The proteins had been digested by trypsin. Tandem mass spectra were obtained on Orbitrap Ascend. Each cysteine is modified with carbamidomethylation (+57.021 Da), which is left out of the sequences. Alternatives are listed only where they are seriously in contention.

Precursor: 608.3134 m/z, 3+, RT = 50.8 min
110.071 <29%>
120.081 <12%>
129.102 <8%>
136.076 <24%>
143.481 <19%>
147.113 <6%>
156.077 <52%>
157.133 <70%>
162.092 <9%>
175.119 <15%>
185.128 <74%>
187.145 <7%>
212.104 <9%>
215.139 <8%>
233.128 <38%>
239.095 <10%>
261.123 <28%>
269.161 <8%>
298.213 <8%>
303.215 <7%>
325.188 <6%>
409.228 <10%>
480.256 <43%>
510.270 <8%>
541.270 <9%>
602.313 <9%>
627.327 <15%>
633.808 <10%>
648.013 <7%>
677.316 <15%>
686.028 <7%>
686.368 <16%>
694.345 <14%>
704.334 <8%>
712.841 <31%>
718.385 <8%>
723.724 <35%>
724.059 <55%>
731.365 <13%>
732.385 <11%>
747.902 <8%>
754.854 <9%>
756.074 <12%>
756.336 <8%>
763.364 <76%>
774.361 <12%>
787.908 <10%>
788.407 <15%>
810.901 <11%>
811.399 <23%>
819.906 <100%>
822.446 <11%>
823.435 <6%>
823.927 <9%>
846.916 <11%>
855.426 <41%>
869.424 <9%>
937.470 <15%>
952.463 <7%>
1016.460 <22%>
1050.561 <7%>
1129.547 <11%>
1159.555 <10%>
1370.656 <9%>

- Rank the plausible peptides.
  LALTASHINQM(ox)FPNIH
Reliability: 0.99

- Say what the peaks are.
  y1 156.08, y2 269.16, y4 480.26, y5 627.33, y6 774.36, y8 1016.46, y9 1129.55, y10 2+ 633.81, y11 2+ 677.32, y12 2+ 712.84, y13 2+ 763.36, y14 2+ 819.91, y15 2+ 855.43, b2 185.13, b3 298.21, y8-CH4SO 952.46, y13-CH4SO 2+ 731.37, y13-NH3 2+ 754.85, y14-CH4SO 2+ 787.91, y14-H2O 2+ 810.90, y14-NH3 2+ 811.40, y15-NH3 2+ 846.92, a2 157.13, p-H2O 3+ 602.31, int. LT-CO 187.15, int. PN 212.10, int. LT 215.14, int. PNI 325.19, Imm-H 110.07, Imm-F 120.08, y14-CH4SO 2+ 13C 788.41

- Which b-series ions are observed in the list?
  b2 and b3.

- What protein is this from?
  Condensin complex subunit dpy-26 (dpy-26, G5EGE9), residues 959 to 974.

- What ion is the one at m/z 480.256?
  The ion y4 gives the peak at m/z 480.256; it corresponds to the last 4 residues (PNIH), charge 1+.

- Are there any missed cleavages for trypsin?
  None present.